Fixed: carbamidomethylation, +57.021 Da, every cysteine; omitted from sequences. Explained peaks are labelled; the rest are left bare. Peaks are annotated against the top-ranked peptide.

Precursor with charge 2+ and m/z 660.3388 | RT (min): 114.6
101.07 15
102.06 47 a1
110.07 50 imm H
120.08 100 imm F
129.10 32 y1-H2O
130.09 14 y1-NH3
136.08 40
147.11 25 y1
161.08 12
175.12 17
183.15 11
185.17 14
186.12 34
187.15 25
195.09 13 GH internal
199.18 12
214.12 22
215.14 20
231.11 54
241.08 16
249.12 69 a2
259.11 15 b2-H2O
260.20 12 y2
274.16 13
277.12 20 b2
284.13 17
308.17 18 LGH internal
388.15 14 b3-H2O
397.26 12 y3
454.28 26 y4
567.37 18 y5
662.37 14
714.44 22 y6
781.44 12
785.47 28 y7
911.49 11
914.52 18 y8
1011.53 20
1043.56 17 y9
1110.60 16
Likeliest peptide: EFEEAFLGHLK (high, 99%)
Modifications: none | Chemical formula: C62H90N14O18 | Theoretical neutral mass: 1318.6558 Da | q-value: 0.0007 | Organism: Candida albicans | Stretches of unproven order: E1-F2

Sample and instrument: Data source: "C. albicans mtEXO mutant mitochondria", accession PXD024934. The sample was taken from Candida albicans. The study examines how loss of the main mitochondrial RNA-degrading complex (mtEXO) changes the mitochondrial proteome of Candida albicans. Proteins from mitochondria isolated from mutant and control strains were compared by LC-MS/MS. Sample details: material: isolated mitochondria; extract: FASP trypsin digest. Proteolysis: trypsin. The spectra come from LTQ Orbitrap Elite, and fragmentation was by HCD.